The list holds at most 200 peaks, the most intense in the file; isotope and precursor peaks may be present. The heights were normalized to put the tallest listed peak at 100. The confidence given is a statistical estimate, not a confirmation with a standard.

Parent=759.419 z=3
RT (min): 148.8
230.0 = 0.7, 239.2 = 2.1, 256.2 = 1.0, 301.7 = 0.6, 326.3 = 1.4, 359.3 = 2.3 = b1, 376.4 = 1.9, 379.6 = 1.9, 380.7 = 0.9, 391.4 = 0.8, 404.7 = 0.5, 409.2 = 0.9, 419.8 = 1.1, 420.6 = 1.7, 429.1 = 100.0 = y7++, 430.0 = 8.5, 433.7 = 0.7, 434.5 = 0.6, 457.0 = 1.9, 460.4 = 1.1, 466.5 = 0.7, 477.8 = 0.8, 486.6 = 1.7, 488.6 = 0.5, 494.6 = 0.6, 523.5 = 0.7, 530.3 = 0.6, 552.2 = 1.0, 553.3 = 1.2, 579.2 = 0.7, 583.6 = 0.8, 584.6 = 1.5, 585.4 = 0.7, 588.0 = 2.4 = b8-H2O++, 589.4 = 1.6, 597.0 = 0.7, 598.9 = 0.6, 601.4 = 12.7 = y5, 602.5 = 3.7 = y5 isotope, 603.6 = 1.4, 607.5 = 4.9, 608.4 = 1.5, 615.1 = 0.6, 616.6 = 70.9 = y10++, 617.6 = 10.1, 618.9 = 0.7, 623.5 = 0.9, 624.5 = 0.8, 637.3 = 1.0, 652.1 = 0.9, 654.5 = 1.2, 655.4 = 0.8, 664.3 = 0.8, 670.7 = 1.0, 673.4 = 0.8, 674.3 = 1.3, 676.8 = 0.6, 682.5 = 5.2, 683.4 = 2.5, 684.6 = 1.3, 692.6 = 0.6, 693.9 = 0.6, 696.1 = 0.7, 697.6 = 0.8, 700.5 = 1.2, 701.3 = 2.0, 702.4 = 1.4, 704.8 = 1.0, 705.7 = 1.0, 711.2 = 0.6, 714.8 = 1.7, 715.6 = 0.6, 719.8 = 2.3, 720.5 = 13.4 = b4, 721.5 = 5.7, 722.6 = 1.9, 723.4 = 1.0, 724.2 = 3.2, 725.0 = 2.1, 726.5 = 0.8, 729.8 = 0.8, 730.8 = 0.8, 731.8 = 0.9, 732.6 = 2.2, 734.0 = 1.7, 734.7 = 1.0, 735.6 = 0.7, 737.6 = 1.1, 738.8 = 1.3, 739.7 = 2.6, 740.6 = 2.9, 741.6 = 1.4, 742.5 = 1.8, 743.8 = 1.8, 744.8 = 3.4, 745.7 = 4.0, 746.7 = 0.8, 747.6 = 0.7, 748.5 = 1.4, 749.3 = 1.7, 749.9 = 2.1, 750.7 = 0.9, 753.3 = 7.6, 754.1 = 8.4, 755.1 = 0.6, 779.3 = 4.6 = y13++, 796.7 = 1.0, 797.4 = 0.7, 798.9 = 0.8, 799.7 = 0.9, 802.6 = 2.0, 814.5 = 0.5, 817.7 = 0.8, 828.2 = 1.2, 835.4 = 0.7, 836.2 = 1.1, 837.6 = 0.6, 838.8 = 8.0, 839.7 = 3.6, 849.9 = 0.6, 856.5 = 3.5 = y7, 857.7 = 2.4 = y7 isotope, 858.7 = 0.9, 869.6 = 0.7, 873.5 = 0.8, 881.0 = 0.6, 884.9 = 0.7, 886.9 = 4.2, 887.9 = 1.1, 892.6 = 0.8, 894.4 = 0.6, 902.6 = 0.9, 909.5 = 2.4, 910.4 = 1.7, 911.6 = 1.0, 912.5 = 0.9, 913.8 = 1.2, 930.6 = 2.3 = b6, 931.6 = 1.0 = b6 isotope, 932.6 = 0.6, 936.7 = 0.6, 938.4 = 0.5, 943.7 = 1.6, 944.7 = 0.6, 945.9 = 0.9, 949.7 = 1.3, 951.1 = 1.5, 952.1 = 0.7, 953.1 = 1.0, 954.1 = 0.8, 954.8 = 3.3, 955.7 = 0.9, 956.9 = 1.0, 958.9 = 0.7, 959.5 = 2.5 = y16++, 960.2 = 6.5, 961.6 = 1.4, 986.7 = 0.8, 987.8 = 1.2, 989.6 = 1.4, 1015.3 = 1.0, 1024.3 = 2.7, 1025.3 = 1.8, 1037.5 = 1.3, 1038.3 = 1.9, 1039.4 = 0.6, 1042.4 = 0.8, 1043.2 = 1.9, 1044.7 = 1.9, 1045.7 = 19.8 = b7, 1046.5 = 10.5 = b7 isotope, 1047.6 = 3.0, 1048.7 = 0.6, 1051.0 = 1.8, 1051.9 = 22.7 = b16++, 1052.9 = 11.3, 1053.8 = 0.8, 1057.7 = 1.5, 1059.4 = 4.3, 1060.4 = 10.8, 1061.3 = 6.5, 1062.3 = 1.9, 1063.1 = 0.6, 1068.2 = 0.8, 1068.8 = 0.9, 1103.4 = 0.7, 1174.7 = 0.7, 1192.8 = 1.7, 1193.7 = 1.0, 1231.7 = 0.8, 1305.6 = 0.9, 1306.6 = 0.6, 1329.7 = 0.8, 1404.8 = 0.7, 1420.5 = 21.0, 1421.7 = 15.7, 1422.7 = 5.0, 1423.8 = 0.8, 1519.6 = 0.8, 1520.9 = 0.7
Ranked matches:
  [+229.1629]-ETFLPIDFLDVRPLSER (near certain, 99%)
Molecular formula: C102[13C]4H167N24[15N]O30
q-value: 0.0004
Protein match: Structural maintenance of chromosomes protein (smc1b, A0A671TUY7)
Residues: 570-586
Taxon: Sparus aurata
Observed mass: 2275.235 Da
Residues the ladder does not order: T2-L4, P5-I6, F8-D10, V11-R12, P13-E16

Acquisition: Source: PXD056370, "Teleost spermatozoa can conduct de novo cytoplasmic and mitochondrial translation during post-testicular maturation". Organism: Sparus aurata. Proteolysis: trypsin. The experiment used CID for fragmentation. Fragment masses are of low resolution, good to about 0.5 m/z.